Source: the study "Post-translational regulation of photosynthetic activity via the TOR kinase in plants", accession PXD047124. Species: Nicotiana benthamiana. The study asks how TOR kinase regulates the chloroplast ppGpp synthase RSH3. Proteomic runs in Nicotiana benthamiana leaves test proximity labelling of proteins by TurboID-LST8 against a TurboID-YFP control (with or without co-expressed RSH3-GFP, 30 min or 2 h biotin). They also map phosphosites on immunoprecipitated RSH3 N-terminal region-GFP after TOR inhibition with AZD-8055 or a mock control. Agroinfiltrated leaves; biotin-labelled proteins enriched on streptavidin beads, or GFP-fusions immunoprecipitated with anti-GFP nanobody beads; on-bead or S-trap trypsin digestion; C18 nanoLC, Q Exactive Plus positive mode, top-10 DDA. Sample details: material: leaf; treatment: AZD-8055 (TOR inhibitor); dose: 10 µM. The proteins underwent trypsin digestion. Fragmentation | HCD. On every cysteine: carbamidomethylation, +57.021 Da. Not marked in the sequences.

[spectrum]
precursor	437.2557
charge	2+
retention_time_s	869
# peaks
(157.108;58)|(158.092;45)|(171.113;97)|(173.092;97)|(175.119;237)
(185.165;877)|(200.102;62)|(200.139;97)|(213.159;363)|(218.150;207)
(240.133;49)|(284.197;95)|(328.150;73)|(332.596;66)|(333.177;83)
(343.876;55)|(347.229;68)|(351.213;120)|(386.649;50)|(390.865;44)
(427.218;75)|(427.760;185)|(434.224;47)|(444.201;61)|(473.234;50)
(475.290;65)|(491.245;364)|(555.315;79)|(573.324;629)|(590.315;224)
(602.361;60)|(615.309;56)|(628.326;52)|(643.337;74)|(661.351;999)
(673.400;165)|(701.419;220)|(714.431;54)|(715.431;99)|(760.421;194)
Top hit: IVAVGTDAK - very strong
Molecular formula: C38H68N10O13
Theoretical neutral mass: 872.4967 Da
Mass error: +0.1 ppm
Matched intensity: 57%
Bonds covered: 7 of 8
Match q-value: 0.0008
Precursor neutral mass: 872.497 Da
Residues the ladder does not order: A8-K9
Peak identities: 171.113 is internal VA, 185.165 is a2, 200.139 is y2-H2O, 213.159 is b2, 218.150 is y2, 284.197 is b3, 333.177 is y3, 434.224 is y4, 473.234 is y5-H2O, 491.245 is y5, 590.315 is y6, 643.337 is y7-H2O, 661.351 is y7, 760.421 is y8